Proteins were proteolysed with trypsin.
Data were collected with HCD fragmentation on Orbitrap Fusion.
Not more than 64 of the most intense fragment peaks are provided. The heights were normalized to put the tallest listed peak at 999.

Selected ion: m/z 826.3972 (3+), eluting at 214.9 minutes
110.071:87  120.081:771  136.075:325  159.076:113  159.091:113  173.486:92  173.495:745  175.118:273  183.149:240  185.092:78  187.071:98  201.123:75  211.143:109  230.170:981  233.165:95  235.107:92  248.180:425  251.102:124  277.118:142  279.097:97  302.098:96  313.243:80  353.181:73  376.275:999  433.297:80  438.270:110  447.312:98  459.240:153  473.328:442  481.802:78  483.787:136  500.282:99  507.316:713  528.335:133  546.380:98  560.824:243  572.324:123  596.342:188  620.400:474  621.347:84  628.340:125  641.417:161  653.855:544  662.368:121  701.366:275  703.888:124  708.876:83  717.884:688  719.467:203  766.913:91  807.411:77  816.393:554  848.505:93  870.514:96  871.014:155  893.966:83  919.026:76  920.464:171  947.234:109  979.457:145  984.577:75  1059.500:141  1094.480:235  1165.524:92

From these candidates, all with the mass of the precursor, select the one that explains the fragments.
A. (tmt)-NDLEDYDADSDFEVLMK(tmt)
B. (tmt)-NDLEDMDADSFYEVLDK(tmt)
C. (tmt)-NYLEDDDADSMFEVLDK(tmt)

Answer: A

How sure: near certain
Fragment annotation:
y1: 376.275
y2: 507.316
y3: 620.400
y4: 719.467
y5: 848.505
b2: 459.240
b3: 572.324
b4: 701.366
b5: 816.393
b6: 979.457
b7: 1094.480
b8: 1165.524
internal-DAD: 302.098
immonium F: 120.081
immonium Y: 136.075
cleaved tag: 230.170